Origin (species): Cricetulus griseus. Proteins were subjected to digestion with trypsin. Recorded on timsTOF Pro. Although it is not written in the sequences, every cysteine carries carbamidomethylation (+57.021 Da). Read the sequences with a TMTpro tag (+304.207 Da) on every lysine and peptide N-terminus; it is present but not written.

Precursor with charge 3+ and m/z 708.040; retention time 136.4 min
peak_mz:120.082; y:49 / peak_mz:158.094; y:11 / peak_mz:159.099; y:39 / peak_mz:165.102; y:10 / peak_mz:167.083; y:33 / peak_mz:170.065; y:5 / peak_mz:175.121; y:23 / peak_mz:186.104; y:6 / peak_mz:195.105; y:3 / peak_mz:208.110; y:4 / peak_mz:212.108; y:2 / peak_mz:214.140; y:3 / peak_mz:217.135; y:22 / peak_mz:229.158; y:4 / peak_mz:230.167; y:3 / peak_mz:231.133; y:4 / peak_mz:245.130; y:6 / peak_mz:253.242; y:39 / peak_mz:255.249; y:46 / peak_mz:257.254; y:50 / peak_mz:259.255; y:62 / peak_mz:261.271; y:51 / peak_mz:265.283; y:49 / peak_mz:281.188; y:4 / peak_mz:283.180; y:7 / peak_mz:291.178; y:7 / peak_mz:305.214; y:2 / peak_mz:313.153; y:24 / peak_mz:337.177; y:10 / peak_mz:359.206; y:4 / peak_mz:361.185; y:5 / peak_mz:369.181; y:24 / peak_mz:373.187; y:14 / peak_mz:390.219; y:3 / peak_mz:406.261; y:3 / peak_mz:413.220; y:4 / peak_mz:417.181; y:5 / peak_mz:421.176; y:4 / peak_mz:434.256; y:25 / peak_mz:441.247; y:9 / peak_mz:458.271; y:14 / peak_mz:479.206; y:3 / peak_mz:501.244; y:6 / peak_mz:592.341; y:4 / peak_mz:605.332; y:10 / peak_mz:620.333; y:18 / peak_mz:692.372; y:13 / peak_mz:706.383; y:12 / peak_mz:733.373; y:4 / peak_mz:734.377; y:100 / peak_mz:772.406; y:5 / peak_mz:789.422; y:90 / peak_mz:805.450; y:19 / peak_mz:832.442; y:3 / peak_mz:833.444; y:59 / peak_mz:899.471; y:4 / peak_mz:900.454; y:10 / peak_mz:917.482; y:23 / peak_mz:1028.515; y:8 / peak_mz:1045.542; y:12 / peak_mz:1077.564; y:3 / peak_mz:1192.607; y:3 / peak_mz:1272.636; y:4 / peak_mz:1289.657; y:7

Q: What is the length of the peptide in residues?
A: Its length is 15 residues.

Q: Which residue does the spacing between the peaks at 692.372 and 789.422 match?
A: Gap 97.050: proline (P), residue mass 97.053.

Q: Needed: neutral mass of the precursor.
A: A neutral mass of 2121.098 Da follows from (m/z − 1.00728) × 3.

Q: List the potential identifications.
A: EWNVPFQQPSFPSVR
Probability correct: 99%

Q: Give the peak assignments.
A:
  175.121 y1
  458.271 y4
  692.372 y6
  789.422 y7
  917.482 y8
  1045.542 y9
  1192.607 y10
  1289.657 y11
  434.256 b1
  620.333 b2
  734.377 b3
  833.444 b4
  1077.564 b6
  158.094 y1-17
  441.247 y4-17
  899.471 y8-18
  900.454 y8-17
  1028.515 y9-17
  1272.636 y11-17
  406.261 a1
  592.341 a2
  706.383 a3
  805.450 a4
  217.135 int. PF-28
  245.130 int. PF
  373.187 int. PFQ
  501.244 int. PFQQ
  120.082 imm. F
  305.214 intact tag

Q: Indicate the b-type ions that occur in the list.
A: b1, b2, b3, b4 and b6.

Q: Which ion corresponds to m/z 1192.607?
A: m/z 1192.607 is assigned as y10, that is, the last 10 residues (FQQPSFPSVR), charge 1+.

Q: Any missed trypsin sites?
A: No site was missed.